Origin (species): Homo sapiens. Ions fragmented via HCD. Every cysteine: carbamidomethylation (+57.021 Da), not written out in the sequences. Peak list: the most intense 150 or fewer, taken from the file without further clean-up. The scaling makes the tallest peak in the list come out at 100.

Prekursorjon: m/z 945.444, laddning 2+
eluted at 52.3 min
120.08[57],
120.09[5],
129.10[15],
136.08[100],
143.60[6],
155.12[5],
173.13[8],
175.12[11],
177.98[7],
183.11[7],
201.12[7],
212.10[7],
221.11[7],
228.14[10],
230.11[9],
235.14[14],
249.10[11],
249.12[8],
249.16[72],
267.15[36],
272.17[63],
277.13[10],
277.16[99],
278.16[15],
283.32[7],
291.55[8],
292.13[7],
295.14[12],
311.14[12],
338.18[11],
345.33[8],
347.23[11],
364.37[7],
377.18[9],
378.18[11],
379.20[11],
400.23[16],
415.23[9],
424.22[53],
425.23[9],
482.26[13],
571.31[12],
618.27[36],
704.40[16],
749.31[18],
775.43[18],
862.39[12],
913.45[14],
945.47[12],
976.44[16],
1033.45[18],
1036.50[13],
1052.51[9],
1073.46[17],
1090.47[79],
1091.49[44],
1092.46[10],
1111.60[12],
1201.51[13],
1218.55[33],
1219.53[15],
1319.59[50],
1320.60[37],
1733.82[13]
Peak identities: y5 (618.27) | y6 (749.31) | y7 (862.39) | y8 (976.44) | y9 (1033.45) | y10 (1090.47) | y11 (1218.55) | y12 (1319.59) | b2 (277.16) | b3 (424.22) | y10-NH3 (1073.46) | y11-NH3 (1201.51) | a2 (249.16) | internal TQ-H2O (212.10) | internal NL (228.14) | internal TQ (230.11) | internal FT (249.12) | internal FF-CO (267.15) | internal FF (295.14) | internal YF (311.14) | internal FTQ (377.18) | imm. F (120.08) | imm. Y (136.08) | b2 isotope (278.16) | b3 isotope (425.23) | y12 isotope (1320.60)
Likeliest peptide: LYFFTQGGNLMCQ[Deamidated]PRG
Reliability: secure
Modifications: deamidation on Q13; Species: Homo sapiens